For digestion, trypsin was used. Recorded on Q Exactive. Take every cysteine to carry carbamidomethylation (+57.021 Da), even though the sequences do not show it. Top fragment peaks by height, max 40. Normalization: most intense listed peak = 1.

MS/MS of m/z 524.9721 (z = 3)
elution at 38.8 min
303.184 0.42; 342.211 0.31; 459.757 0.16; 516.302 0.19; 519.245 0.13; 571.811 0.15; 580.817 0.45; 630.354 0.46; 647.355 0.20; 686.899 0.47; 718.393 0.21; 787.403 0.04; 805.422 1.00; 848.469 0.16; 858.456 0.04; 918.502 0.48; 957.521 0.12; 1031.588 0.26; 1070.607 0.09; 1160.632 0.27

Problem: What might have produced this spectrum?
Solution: SLLVELISAKTDQR 0.99

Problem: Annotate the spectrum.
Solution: 303.184 y2+; 519.245 y4+; 647.355 y5+; 718.393 y6+; 805.422 y7+; 918.502 y8+; 459.757 y8++; 1031.588 y9+; 516.302 y9++; 1160.632 y10+; 580.817 y10++; 630.354 y11++; 686.899 y12++; 787.403 y7-H2O+; 571.811 y10-H2O++

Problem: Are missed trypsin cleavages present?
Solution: The enzyme failed to cut after K10, giving a count of 1.